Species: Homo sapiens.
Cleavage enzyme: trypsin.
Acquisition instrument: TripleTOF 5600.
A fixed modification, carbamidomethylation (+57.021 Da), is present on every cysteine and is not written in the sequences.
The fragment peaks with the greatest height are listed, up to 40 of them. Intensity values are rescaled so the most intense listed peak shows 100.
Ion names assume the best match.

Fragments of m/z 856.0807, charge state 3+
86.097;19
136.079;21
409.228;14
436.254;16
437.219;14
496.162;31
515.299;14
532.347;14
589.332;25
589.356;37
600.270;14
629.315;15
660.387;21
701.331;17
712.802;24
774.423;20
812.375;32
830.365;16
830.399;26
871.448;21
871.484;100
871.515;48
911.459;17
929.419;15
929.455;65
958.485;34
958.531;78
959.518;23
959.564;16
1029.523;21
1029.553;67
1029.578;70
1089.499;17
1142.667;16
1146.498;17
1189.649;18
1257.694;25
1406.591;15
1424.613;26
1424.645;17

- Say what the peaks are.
  y8 871.484; y9 958.531; y10 1029.553; y5 589.356; b7-H2O 812.375; b12 1424.613; b12 2+ 712.802; immonium Y 136.079; y6 660.387; y7 774.423; immonium L/I 86.097; b10 1146.498; b6 701.331; y8 2+ 436.254; b7 830.365; b12-H2O 1406.591; b8 929.419; b4 437.219; b5 600.270; y4-NH3 515.299

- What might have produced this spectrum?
  EGLHYTEVCGYDIASPNAGPLFR (confidence 0.99)